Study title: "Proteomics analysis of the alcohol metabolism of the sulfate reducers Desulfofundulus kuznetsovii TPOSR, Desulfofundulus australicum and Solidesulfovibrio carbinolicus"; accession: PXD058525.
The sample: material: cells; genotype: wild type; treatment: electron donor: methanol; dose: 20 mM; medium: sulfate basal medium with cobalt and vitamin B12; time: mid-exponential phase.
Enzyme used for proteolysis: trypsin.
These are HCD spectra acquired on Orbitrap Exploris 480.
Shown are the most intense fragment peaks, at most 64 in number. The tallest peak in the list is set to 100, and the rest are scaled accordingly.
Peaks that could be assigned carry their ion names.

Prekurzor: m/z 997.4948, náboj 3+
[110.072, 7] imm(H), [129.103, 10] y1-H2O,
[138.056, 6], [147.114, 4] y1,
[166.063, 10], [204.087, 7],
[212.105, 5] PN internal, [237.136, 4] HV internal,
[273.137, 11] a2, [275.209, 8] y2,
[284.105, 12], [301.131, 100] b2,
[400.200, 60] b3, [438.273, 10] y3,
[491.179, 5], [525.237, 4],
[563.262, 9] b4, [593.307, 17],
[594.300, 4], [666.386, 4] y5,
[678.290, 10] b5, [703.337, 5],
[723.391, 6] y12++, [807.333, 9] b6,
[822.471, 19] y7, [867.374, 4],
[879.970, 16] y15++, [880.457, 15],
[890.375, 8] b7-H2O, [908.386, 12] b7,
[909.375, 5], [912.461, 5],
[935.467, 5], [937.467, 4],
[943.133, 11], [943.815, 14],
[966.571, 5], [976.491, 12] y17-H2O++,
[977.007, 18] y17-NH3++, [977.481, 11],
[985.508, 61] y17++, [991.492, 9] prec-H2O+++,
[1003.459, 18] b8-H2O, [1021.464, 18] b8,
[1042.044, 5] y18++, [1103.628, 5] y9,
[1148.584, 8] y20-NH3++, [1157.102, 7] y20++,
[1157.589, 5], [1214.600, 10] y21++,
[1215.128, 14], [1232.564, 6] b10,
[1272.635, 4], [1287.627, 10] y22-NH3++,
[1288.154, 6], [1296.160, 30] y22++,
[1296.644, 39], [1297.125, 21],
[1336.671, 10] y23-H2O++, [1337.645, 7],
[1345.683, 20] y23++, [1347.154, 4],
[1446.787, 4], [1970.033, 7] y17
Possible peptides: {"YHVYDETIPNPTDENVH[+15.9949]KGVEVYKK": "toss-up"}